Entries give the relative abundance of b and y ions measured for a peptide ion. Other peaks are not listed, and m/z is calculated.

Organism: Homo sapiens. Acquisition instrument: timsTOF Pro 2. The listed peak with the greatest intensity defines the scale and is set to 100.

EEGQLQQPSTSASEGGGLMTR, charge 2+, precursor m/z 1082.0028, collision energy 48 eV
407.207 43 y3
444.173 64 b4
557.257 70 b5
691.356 46 y7
813.374 100 b7
907.430 39 y9
978.467 42 y10
1098.506 54 b10
1606.749 37 y16

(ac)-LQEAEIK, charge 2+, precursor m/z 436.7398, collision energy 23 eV
260.197 54 y2
284.160 100 b2
389.239 25 y3
413.203 26 b3
460.277 22 y4
484.240 19 b4
589.319 66 y5
613.283 40 b5
726.367 11 b6

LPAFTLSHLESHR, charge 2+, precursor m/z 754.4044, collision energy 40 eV
282.181 62 b3
399.210 72 y3
429.250 62 b4
528.253 51 y4
530.297 80 b5
641.337 69 y5
730.413 79 b7
778.395 37 y6
865.427 100 y7
867.472 88 b8
978.512 50 y8
1079.559 85 y9
1109.599 14 b10
1226.628 41 y10
1297.665 53 y11

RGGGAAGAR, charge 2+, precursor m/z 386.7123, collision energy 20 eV
246.156 11 y2
328.173 18 b4
374.215 13 y4
399.210 8 b5
445.252 100 y5
527.268 14 b7

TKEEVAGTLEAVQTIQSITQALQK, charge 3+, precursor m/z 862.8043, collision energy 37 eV
230.150 85 b2
388.255 27 y3
459.293 26 y4
508.790 43 y9(2+)
529.772 32 b10(2+)
587.304 30 b5
587.351 52 y5
614.825 37 b12(2+)
658.341 36 b6
678.854 44 b13(2+)
679.886 51 y12(2+)
688.399 43 y6
715.362 21 b7
729.378 100 b14(2+)
729.420 64 y13(2+)
801.483 48 y7
816.410 53 b8
849.949 38 b16(2+)
888.515 31 y8
893.465 69 b17(2+)
929.494 28 b9
950.007 34 b18(2+)
1000.531 45 b19(2+)
1000.555 26 y19(2+)
1016.573 56 y9
1058.536 26 b10
1064.560 47 b20(2+)
1114.610 34 y21(2+)
1129.573 32 b11
1129.658 4 y10
1228.642 18 b12
1230.705 39 y11
1356.701 18 b13

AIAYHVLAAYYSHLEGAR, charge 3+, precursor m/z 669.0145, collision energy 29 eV
303.178 85 y3
385.201 51 y7(2+)
432.220 56 y4
545.304 100 y5
556.288 3 b5
619.302 43 y11(2+)
655.356 33 b6
675.844 39 y12(2+)
682.363 35 y6
725.378 40 y13(2+)
730.870 28 b13(2+)
768.440 38 b7
769.395 37 y7
787.412 54 b14(2+)
793.907 40 y14(2+)
839.477 41 b8
851.933 3 b15(2+)
875.439 48 y15(2+)
910.515 20 b9
910.958 34 y16(2+)
932.458 31 y8
1073.578 41 b10
1095.522 33 y9
1166.559 34 y10
1237.596 21 y11